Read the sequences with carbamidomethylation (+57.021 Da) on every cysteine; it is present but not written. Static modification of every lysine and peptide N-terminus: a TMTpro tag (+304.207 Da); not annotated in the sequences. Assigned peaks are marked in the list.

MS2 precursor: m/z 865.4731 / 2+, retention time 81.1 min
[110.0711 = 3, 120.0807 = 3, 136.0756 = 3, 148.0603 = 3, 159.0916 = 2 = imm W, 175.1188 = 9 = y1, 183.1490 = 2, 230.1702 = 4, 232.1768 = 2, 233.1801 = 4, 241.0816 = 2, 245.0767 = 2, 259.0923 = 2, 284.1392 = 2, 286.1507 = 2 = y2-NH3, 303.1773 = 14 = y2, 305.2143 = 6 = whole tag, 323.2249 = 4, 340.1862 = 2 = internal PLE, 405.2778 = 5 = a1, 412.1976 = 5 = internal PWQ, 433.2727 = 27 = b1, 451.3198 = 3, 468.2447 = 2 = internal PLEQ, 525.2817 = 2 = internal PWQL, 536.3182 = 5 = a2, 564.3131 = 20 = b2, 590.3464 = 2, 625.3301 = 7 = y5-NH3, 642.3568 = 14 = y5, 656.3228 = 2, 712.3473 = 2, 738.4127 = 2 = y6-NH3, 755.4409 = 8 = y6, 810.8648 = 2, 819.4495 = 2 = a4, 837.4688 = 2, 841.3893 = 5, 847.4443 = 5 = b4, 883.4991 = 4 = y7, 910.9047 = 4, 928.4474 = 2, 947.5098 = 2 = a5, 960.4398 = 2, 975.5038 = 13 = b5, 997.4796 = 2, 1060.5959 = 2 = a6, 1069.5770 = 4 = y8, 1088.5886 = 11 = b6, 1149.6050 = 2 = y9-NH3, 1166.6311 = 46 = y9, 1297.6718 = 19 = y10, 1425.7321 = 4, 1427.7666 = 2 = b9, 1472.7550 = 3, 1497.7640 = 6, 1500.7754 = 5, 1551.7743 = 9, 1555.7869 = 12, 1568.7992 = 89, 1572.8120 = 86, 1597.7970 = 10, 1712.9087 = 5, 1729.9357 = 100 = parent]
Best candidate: QMPWQLPLEQR [very high, 99%]
Modified residues: only the fixed ones
Formula: C72[13C]7H125N19[15N]2O20S
Monoisotopic mass: 1728.9306 Da
Error: +0.6 ppm
Intensity explained: 54%
Backbone bonds with an ion: 8 of 10
Protein match: RIMS-binding protein 2 (Rimbp2, Q9JIR1)
Location: 457-467
Measured neutral mass: 1728.932 Da
Peptide ends: one end was not made by the enzyme
Order taken from the database: P7-E9

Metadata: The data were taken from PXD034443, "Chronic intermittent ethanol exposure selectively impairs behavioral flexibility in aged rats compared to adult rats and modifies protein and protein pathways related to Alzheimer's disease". The origin of the sample is Rattus norvegicus. Sample details: material: hippocampus; time: aged (70 weeks old at start); tmt mix: ethanol gavage and water gavage rats; fraction: 11. Enzyme: trypsin. MS used: Q Exactive HF.